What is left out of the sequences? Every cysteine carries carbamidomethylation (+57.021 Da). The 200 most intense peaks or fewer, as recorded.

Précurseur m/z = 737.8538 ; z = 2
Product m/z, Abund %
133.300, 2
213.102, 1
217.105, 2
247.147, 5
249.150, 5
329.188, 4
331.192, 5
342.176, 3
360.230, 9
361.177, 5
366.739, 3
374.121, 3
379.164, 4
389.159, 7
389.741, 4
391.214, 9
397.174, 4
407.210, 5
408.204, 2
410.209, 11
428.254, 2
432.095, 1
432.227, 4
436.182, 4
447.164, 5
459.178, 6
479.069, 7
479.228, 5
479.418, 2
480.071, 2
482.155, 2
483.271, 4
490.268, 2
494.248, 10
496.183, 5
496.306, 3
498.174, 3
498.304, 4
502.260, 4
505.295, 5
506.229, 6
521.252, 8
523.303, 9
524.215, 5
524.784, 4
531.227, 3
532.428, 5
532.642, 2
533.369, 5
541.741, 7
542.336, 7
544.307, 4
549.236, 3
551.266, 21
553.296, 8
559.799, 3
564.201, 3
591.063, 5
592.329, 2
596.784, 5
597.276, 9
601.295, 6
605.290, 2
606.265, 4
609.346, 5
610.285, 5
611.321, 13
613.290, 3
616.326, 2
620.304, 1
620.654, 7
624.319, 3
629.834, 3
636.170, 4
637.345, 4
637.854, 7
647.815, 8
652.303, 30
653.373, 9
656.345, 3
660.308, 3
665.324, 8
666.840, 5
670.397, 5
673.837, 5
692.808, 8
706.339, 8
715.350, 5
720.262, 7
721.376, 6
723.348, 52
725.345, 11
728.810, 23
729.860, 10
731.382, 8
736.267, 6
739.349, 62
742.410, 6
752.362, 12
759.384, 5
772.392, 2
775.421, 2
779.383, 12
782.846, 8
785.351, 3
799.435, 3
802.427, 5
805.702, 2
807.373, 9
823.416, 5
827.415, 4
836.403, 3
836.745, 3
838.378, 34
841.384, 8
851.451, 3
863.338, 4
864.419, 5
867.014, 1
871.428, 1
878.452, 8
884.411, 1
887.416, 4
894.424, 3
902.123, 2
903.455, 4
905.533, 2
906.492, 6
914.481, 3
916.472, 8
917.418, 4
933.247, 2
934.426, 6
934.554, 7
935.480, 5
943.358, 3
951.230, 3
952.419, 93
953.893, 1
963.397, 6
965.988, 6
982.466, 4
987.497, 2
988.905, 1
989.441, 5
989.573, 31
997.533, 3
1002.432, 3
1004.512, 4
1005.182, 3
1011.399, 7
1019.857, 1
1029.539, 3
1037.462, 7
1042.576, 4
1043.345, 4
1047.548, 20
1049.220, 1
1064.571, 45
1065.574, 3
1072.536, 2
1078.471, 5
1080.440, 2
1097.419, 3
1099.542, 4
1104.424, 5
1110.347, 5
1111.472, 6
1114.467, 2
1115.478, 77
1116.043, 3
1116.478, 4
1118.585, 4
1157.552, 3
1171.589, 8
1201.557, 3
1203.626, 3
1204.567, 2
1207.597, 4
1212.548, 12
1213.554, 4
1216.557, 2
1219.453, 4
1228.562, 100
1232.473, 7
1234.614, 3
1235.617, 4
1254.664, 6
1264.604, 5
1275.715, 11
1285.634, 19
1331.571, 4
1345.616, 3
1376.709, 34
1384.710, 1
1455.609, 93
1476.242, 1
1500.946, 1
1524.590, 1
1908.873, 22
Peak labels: y3 407.210 | y4 494.248 | y5 551.266 | y6 652.303 | y7 723.348 | y8 838.378 | y9 952.419 | y10 1115.478 | y11 1228.562 | b2 247.147 | b3 360.230 | b4 523.303 | b5 637.345 | b6 752.362 | b7 823.416 | y9-18 934.426 | y10-18^2 549.236 | y11-17^2 606.265 | b5-17 620.304 | a5 609.346 | internal VLYN 490.268 | internal LYND 506.229 | y10 iso1 1116.478
Leading candidate: FVLYNDATGSMTR (very high, 99%)
Modified residues: none | Chemical formula: C64H99N17O21S | Matched intensity: 31% | Cleavages seen: 9 of 12 | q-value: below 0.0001 | Observed mass: 1473.693 Da | Residues the ladder does not order: F1-V2, M11-R13

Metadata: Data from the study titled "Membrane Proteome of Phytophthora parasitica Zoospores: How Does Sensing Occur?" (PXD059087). Sample species: Phytophthora nicotianae. Flagella and cell bodies separated, membrane proteins enriched (Mem-PER kit), SDS-PAGE gel bands trypsin-digested, C18 desalted; nanoElute C18 Aurora column, timsTOF Pro, positive DDA-PASEF, PEAKS label-free quantification. For digestion, trypsin was used. Acquired on timsTOF Pro.